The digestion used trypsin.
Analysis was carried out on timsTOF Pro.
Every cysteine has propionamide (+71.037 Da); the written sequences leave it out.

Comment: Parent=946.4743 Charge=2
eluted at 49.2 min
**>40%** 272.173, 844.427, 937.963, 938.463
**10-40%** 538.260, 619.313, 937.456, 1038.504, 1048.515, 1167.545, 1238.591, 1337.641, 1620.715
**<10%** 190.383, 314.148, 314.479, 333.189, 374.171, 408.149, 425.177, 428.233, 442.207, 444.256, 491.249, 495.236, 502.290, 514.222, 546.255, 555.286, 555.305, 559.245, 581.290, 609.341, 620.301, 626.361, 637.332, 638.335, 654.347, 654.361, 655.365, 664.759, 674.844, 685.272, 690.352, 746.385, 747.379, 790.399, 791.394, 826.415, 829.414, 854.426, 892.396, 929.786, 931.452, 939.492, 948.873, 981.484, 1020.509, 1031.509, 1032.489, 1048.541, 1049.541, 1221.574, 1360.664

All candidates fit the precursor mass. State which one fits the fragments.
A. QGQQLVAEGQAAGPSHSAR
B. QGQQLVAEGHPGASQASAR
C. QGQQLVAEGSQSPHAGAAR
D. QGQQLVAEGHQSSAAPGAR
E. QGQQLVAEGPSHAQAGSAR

QGQQLVAEGHPGASQASAR, candidate B.

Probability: 0.99
Fragment assignments:
333.189,y3
619.313,y6
690.352,y7
747.379,y8
844.427,y9
981.484,y10
491.249,y10^2
1038.504,y11
1167.545,y12
1238.591,y13
1337.641,y14
314.148,b3
442.207,b4
555.286,b5
654.361,b6
854.426,b8
1048.515,b10
1360.664,b14
826.415,y9-18
1020.509,y11-18
1221.574,y13-17
425.177,b4-17
538.260,b5-17
637.332,b6-17
1031.509,b10-17
626.361,a6
937.456,precursor-18^2
937.963,precursor-17^2
938.463,precursor-17^2 M+1